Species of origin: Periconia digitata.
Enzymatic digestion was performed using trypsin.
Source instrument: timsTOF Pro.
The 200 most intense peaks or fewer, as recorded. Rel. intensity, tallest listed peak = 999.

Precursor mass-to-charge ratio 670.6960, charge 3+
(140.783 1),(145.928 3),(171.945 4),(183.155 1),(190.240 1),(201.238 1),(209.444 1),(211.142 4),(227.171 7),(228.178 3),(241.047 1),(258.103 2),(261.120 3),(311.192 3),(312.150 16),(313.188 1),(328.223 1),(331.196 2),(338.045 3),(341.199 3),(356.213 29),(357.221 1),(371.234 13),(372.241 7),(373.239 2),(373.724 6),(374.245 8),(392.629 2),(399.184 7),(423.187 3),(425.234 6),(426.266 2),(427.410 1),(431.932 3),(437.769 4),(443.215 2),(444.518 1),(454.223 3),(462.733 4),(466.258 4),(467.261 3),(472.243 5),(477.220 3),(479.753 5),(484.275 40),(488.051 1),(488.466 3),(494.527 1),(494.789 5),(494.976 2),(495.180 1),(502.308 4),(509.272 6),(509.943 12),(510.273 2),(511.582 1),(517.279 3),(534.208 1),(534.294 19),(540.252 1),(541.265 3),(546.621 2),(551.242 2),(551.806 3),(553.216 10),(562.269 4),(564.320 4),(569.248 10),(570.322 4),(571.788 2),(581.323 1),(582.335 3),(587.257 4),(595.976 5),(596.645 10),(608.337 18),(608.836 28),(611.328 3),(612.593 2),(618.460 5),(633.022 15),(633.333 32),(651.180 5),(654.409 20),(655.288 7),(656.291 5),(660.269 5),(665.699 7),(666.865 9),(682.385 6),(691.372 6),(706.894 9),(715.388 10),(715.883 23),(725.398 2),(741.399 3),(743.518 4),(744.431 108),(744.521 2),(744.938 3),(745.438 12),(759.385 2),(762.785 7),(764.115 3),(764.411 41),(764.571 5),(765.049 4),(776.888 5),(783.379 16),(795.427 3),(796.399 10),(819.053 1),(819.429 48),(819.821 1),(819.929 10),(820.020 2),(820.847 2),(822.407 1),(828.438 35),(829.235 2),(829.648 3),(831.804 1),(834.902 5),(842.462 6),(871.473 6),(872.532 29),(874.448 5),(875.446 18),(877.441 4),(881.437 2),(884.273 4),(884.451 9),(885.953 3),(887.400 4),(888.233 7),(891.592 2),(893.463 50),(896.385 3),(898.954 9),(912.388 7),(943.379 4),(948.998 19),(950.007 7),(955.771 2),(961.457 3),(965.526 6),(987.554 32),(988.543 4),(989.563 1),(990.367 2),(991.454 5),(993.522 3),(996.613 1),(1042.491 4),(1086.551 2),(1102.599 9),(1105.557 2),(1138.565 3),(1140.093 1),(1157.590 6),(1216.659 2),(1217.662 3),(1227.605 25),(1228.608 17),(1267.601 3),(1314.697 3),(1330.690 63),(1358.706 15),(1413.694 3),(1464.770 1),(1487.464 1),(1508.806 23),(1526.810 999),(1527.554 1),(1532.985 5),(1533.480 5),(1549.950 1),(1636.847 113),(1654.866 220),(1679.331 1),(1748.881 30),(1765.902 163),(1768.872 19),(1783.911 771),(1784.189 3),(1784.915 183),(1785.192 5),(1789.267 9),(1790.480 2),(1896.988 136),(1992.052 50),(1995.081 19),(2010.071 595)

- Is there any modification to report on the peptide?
  The answer is no.

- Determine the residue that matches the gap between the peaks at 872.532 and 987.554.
  The observed gap, 115.022, agrees with the residue mass of aspartate (D), 115.027.

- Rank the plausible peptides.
  IIEQPVDIDDKPLYPVR 99%

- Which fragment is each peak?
  1526.810	y13
1783.911	y15
2010.071	parent
1654.866	y14
1784.915	y15 M+1
1765.902	y15-H2O
1896.988	y16
1636.847	y14-H2O
744.431	y6
1330.690	y11
819.429	y14-NH3++
484.275	b4
987.554	y8
356.213	b3
872.532	y7
1508.806	y13-H2O
948.998	y16++
534.294	y4
608.337	y10++
312.150	PVD internal
371.234	y3
745.438	y6 M+1
715.388	y12++
819.929	y14-NH3++ M+1
655.288	PVDIDD internal
372.241	y3 M+1
227.171	b2
425.234	PVDI internal
656.291	PVDIDD internal M+1
211.142	PL internal
570.322	PLYPV internal
466.258	b4-H2O
261.120	YP internal
795.427	b7
454.223	EQPV internal
517.279	y4-NH3
1138.565	b10
581.323	b5
328.223	a3

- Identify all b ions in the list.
  b2, b3, b4, b5, b7 and b10.

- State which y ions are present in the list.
  y3, y4, y6, y7, y8, y10, y11, y12, y13, y14, y15 and y16.

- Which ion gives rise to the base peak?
  The ion at m/z 1526.810 is y13, corresponding to the last 13 residues (PVDIDDKPLYPVR), charge 1+.